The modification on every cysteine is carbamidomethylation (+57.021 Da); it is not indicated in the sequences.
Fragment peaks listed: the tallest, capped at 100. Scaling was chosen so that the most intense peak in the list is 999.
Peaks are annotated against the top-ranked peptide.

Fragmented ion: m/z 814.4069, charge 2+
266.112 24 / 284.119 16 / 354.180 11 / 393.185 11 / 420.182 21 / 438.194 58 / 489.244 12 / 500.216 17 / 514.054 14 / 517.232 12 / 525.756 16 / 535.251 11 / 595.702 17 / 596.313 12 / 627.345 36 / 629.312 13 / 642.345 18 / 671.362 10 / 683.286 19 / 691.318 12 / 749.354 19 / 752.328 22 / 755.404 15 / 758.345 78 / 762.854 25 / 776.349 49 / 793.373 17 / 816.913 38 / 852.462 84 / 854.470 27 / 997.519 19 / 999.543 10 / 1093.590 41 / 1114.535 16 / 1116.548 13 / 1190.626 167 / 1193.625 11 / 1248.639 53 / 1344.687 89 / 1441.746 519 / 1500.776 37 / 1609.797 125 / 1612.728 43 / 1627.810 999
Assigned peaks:
627.345: y6+
755.404: y8+
852.462: y9+
1093.590: y12+
1190.626: y13+
1344.687: y15+
1441.746: y16+
284.119: b3+
438.194: b5+
535.251: b6+
776.349: b9+
1114.535: b13+
266.112: b3-H2O+
420.182: b5-H2O+
517.232: b6-H2O+
758.345: b9-H2O+
1627.810: precursor+
Interpretation: EGPPGPPGSPGALGPQGR
Probability: 90%
Formula: C70H110N22O23
Error: -7.5 ppm
Cleavages seen: 8 of 17
Species: Periconia digitata
Neutral mass: 1626.799 Da
Order not shown by the fragments: E1-G2, P4-G5, P7-S9, G11-A12, G14-R18

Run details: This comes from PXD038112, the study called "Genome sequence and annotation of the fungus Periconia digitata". Organism: Periconia digitata. Sample details: strain: Y3 (CNCM I-4278); material: mycelium. Peptides were produced with trypsin as the protease. For these measurements the instrument was timsTOF Pro.